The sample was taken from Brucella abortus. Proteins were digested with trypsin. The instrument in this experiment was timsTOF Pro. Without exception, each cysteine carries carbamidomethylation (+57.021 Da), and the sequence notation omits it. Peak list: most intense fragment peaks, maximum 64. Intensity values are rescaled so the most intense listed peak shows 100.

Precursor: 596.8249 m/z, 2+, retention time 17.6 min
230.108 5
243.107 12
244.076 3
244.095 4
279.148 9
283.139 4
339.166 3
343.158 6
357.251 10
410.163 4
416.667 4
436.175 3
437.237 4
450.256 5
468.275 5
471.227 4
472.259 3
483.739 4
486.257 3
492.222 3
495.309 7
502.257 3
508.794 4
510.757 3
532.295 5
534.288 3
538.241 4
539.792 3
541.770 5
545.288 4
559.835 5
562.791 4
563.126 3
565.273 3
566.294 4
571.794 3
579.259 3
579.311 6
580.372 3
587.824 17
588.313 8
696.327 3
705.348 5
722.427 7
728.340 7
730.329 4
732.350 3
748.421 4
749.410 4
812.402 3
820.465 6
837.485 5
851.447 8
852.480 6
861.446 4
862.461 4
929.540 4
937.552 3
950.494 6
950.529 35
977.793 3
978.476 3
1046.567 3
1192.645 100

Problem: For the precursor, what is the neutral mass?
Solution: From (m/z − 1.00728) × 2 we get 1191.635 Da.

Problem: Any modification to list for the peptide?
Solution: Yes, as follows: deamidation on N6.

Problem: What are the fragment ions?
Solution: y3 at 357.251, y6 at 722.427, y7 at 851.447, y8 at 950.529, y9^2+ at 539.792, b2 at 243.107, b4 at 471.227, b5-H2O at 566.294, precursor-H2O^2+ at 587.824, precursor-NH3^2+ at 588.313

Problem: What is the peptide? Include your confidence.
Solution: NQVELN(+0.98)HPIK
Posterior probability: 85%
Other possibilities: none

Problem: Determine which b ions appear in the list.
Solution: b2 and b4.

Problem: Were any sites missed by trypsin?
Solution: There are none.